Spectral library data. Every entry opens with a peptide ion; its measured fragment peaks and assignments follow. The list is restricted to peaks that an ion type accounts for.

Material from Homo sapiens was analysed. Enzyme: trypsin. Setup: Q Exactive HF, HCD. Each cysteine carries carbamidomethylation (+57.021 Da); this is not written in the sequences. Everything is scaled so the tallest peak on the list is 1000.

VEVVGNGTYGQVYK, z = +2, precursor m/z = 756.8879
129.102 | 185 "y1-H2O"
130.086 | 66 "y1-NH3"
136.076 | 127 "immonium Y"
147.113 | 173 "y1"
186.087 | 162 "internal GQ"
201.123 | 323 "a2"
229.118 | 1000 "b2"
310.176 | 121 "y2"
328.186 | 321 "b3"
515.254 | 61 "y9++"
594.324 | 103 "y5"
915.457 | 108 "y8"
1029.503 | 63 "y9"
1086.520 | 404 "y10"
1185.589 | 162 "y11"
Estimated probability: 0.99

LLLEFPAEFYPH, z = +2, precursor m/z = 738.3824
120.080 | 701 "immonium F"
136.075 | 442 "immonium Y"
156.076 | 457 "y1"
169.097 | 113 "internal PA"
199.180 | 928 "a2"
215.138 | 258 "internal LE-CO"
227.175 | 943 "b2"
235.118 | 330 "y2-H2O"
243.133 | 491 "internal LE"
253.129 | 1000 "y2"
298.138 | 257 "internal PAE"
340.258 | 187 "b3"
356.218 | 153 "internal LLE"
390.203 | 183 "internal LEF"
430.700 | 197 "y7++"
445.207 | 243 "internal EFPA"
608.267 | 206 "internal PAEFY"
860.389 | 450 "y7"
1007.456 | 186 "y8"
Estimated probability: 0.99